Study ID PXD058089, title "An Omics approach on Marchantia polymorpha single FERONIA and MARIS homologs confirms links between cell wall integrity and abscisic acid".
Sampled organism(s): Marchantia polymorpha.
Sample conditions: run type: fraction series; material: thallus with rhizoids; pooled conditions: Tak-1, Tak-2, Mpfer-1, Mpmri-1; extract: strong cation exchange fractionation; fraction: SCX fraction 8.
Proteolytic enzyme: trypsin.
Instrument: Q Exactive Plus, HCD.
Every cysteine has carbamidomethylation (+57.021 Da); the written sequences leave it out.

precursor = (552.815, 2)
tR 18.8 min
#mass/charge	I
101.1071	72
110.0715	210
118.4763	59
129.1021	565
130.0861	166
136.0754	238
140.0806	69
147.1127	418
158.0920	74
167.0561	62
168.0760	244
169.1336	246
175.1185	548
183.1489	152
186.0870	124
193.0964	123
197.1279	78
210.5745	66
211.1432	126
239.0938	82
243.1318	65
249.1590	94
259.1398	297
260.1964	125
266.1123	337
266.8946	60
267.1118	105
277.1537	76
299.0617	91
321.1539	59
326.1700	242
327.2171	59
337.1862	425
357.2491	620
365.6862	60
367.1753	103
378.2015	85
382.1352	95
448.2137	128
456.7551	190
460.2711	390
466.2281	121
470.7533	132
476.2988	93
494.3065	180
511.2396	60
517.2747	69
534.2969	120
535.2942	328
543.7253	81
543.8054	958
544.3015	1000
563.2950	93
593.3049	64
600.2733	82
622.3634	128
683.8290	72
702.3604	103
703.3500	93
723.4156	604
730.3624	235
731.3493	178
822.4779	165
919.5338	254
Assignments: 147.1127 (y1), 260.1964 (y2), 357.2491 (y3), 494.3065 (y4), 622.3634 (y5), 723.4156 (y6), 822.4779 (y7), 919.5338 (y8), 460.2711 (y8 2+), 186.0870 (b2), 129.1021 (y1-H2O), 130.0861 (y1-NH3), 476.2988 (y4-H2O), 168.0760 (b2-H2O), 266.1123 (b3-NH3), 466.2281 (b5-NH3), 593.3049 (b6-H2O), 730.3624 (b7-H2O), 731.3493 (b7-NH3), 365.6862 (b7-H2O 2+), 470.7533 (b9-H2O 2+), 158.0920 (a2), 543.8054 (precursor-H2O 2+), 544.3015 (precursor-NH3 2+), 169.1336 (int PV-CO), 183.1489 (int PL-CO), 197.1279 (int PV), 211.1432 (int PL), 563.2950 (int PVTQH), 101.1071 (imm K), 110.0715 (imm H)
Leading candidate: QGPVTQHPLK (prob. 90%)
Monoisotopic mass: 1103.6087 Da; Intensity explained: 65%; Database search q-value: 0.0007; Precursor neutral mass: 1103.615 Da